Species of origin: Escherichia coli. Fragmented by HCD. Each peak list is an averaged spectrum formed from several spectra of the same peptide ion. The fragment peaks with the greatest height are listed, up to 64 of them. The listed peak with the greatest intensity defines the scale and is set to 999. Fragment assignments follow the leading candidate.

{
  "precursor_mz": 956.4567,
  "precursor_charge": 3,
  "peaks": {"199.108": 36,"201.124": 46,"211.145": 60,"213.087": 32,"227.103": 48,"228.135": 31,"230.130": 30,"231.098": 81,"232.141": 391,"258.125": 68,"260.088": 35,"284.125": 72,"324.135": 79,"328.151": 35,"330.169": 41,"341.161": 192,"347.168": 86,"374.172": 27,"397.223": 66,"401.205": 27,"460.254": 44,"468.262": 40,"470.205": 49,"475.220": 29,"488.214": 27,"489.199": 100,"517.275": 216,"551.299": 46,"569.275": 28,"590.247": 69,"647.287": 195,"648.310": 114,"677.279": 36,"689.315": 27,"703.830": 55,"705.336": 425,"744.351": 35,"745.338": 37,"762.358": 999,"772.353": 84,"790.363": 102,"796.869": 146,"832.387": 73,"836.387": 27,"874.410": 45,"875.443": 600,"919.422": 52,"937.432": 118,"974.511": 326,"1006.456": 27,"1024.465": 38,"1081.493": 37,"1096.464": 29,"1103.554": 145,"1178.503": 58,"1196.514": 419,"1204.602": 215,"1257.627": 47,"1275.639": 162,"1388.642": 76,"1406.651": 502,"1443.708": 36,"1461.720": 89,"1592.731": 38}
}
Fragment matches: 199.108 -> b2+; 201.124 -> int. SL; 211.145 -> int. PI; 213.087 -> int. DP; 227.103 -> int. PE; 228.135 -> int. IGG; 230.130 -> int. WA-CO; 231.098 -> int. TE; 232.141 -> y2+; 258.125 -> int. WA; 260.088 -> int. SGD; 328.151 -> b3+; 330.169 -> int. TEV; 347.168 -> y3+; 374.172 -> int. PEF; 397.223 -> int. PIW; 401.205 -> int. ATEV; 460.254 -> y4+; 468.262 -> int. PIWA; 475.220 -> b4+; 488.214 -> int. WATE; 489.199 -> int. PEFD; 517.275 -> y5+; 590.247 -> b5+; 648.310 -> y6+; 677.279 -> b6+; 689.315 -> int. PEFDSL; 705.336 -> y7+; 744.351 -> y8-H2O+; 745.338 -> y8-NH3+; 762.358 -> y8+; 772.353 -> b7-H2O+; 790.363 -> b7+; 875.443 -> y9+; 919.422 -> b8-H2O+; 937.432 -> b8+; 974.511 -> y10+; 1006.456 -> b9-H2O+; 1024.465 -> b9+; 1081.493 -> b10+; 1103.554 -> y11+; 1178.503 -> b11-H2O+; 1196.514 -> b11+; 1204.602 -> y12+; 1257.627 -> y13-H2O+; 1275.639 -> y13+; 1388.642 -> b13-H2O+; 1406.651 -> b13+; 1443.708 -> y14-H2O+; 1461.720 -> y14+; 1592.731 -> b14+
Peptide: TPEFDSLFSGDPIWATEVIGGMGLDGR (prob. 99%)
Mods: none
Calculated monoisotopic mass: 2866.3484 Da
Share of listed intensity explained: 86%
Protein match: PFL-like enzyme TdcE (tdcE, P42632)